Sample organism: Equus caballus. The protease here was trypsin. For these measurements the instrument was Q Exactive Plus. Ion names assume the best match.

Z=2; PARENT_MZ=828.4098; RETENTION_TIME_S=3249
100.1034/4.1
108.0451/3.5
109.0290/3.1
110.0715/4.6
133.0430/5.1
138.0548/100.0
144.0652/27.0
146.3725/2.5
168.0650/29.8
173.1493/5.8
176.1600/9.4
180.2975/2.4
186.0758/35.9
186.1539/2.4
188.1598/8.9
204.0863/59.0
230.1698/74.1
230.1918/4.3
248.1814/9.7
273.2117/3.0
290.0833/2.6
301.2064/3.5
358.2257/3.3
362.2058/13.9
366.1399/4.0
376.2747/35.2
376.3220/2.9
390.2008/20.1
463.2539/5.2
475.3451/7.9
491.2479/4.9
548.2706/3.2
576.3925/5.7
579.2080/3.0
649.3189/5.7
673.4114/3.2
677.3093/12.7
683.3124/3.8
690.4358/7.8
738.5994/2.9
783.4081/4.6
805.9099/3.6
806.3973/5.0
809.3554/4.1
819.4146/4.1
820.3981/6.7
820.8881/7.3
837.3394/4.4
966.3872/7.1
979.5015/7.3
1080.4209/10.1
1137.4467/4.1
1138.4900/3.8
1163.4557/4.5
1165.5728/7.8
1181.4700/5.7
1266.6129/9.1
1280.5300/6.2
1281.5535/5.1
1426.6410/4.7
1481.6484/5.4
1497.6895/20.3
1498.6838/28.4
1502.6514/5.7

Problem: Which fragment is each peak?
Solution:
immonium C(cam)	133.04
intact tag	230.17
a1	362.21
y1	376.27
b1	390.20
a2	463.25
y2	475.35
b2	491.25
b3	548.27
y3	576.39
a4	649.32
y4-NH3	673.41
b4	677.31
y4	690.44
parent-H2O^2	819.41
b5	837.34
b6	966.39
y6	979.50
b7	1080.42
b8-H2O	1163.46
y8	1165.57
b8	1181.47
y9	1266.61
b9	1280.53

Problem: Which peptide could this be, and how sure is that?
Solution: [TMT6plex]-C[Carbamidomethyl]TGEC[Carbamidomethyl]ENTVK[TMT6plex] [99%]